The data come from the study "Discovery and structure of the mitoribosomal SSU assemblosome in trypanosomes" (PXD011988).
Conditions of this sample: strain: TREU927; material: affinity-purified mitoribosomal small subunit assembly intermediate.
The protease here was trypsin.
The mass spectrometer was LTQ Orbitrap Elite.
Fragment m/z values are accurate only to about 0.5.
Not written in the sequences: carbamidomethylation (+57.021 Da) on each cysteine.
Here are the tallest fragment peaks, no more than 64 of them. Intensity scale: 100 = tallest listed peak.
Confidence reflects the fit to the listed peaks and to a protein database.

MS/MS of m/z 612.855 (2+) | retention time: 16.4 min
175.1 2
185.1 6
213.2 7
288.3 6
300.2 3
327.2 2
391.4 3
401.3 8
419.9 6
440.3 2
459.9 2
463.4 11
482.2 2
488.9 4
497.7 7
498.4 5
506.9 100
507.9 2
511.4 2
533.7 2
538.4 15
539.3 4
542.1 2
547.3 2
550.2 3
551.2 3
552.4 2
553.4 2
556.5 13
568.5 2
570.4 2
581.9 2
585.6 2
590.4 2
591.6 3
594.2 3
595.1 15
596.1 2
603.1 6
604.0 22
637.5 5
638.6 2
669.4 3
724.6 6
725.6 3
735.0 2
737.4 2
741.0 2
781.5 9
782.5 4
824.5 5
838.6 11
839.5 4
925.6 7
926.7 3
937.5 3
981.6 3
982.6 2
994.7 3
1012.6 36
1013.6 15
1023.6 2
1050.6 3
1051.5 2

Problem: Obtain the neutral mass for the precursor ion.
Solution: Taking the proton mass 1.00728 off the m/z and then multiplying by 2 gives 1223.695 Da.

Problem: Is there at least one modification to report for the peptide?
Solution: Negative.

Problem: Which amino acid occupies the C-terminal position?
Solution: Arginine, R.

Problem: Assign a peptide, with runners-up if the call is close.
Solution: LVSSGGSVHLLR
ID confidence: 99%

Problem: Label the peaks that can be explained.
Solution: 213.2 -> b2, 288.3 -> y2, 300.2 -> b3, 391.4 -> y7^2, 401.3 -> y3, 419.9 -> y8^2, 463.4 -> y9^2, 506.9 -> y10^2, 538.4 -> y4, 539.3 -> y4 M+1, 556.5 -> y11^2, 570.4 -> b7-H2O, 604.0 -> prec-H2O^2, 637.5 -> y5, 638.6 -> y5 M+1, 669.4 -> b8-H2O, 724.6 -> y6, 725.6 -> y6 M+1, 781.5 -> y7, 782.5 -> y7 M+1, 824.5 -> b9, 838.6 -> y8, 839.5 -> y8 M+1, 925.6 -> y9, 926.7 -> y9 M+1, 937.5 -> b10, 994.7 -> y10-H2O, 1012.6 -> y10, 1013.6 -> y10 M+1, 1050.6 -> b11, 1051.5 -> b11 M+1

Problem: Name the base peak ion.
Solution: The ion at m/z 506.9 is y10^2, corresponding to the last 10 residues (SSGGSVHLLR), charge 2+.

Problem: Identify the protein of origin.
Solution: tRNA pseudouridine synthase A, putative (Tb10.70.0780, Q38AZ7), residues 337 to 348.

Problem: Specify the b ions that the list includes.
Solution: b2, b3, b9, b10 and b11.